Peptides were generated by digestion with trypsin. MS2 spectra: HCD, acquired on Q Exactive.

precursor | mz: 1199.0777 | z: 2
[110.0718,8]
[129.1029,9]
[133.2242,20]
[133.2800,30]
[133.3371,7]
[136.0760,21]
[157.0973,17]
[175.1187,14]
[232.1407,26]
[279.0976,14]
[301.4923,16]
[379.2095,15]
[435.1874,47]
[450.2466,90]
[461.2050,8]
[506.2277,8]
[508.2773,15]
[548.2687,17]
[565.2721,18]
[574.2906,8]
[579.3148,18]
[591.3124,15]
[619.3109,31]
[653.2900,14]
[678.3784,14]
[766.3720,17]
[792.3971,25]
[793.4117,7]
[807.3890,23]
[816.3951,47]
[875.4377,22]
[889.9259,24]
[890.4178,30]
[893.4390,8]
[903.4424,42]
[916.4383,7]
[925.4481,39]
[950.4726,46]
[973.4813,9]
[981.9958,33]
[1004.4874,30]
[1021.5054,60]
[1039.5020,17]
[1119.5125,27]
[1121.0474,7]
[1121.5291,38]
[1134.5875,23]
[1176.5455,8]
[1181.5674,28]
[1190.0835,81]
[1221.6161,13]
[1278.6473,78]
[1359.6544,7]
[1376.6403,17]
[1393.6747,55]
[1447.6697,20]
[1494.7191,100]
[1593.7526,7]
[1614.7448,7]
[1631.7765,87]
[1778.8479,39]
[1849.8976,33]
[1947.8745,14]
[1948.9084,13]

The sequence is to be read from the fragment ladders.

For precursor m/z 1199.0777 and charge 2+: neutral mass 2396.141 Da.

Beginning at water plus a proton (19.018), read the y ions from the C-terminus:
y1 175.1187: +156.1009 = R
y2 232.1407: +57.0220 = G
y3 379.2095: +147.0688 = F
y4 450.2466: +71.0371 = A
y5 565.2721: +115.0255 = D
y ion 792.3971: +227.1250 = a gap (could be A + R, or L/I + N, or Q + V, in either order)
y ion 893.4390: +101.0419 = T
y ion 950.4726: +57.0336 = G
y ion 1021.5054: +71.0328 = A
y ion 1134.5875: +113.0821 = L/I
y ion 1221.6161: +87.0286 = S
y ion 1278.6473: +57.0312 = G
y ion 1393.6747: +115.0274 = D
y ion 1494.7191: +101.0444 = T
y ion 1631.7765: +137.0574 = H
y ion 1778.8479: +147.0714 = F
y ion 1849.8976: +71.0497 = A
Last y -> MH+ (whole peptide): 547.25 = residues left unassigned

Starting from a proton (1.007), the b series reads from the N-terminus:
b ion 157.0973: +156.0900 = a gap (could be R, or G + V, in either order)
b ion 435.1874: +278.0901 = a gap (could be D + Y, or F + M, or M + M(+15.99), in either order)
b ion 548.2687: +113.0813 = L/I
b ion 619.3109: +71.0422 = A
b ion 766.3720: +147.0611 = F
b ion 903.4424: +137.0704 = H
b ion 1004.4874: +101.0450 = T
b ion 1119.5125: +115.0251 = D
b ion 1176.5455: +57.0330 = G

Together the steps give {156.0900}{278.0901}LAFHTDGSLAGT{227.1250}DAFGR, with each open stretch written as its mass. I and L are not distinguished.

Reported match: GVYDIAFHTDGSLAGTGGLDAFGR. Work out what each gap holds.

- GV: calculated 156.090, observed 156.0900
- YD: calculated 278.090, observed 278.0901
- GGL: calculated 227.127, observed 227.1250
Peptide mass: 2396.140 Da (calculated).

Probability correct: 99%
Ion assignments: 175.1187 [y1 +R], 232.1407 [y2 +G], 379.2095 [y3 +F], 450.2466 [y4 +A], 565.2721 [y5 +D], 792.3971 [y8 +GGL], 893.4390 [y9 +T], 950.4726 [y10 +G], 1021.5054 [y11 +A], 1134.5875 [y12 +L], 1221.6161 [y13 +S], 1278.6473 [y14 +G], 1393.6747 [y15 +D], 1494.7191 [y16 +T], 1631.7765 [y17 +H], 816.3951 [y17++], 1778.8479 [y18 +F], 889.9259 [y18++], 1849.8976 [y19 +A], 925.4481 [y19++], 981.9958 [y20++ +I], 1039.5020 [y21++ +D], 1121.0474 [y22++ +Y], 157.0973 [b2 +GV], 435.1874 [b4 +YD], 548.2687 [b5 +I], 619.3109 [b6 +A], 766.3720 [b7 +F], 903.4424 [b8 +H], 1004.4874 [b9 +T], 1119.5125 [b10 +D], 1176.5455 [b11 +G], 1376.6403 [b13 +SL], 1447.6697 [b14 +A], 875.4377 [y9-H2O], 1614.7448 [y17-NH3], 807.3890 [y17-H2O++], 916.4383 [y19-H2O++], 973.4813 [y20-NH3++], 129.1029 [a2], 591.3124 [a6], 1190.0835 [p-H2O++], 279.0976 [internal-YD], 110.0718 [Imm-H], 136.0760 [Imm-Y]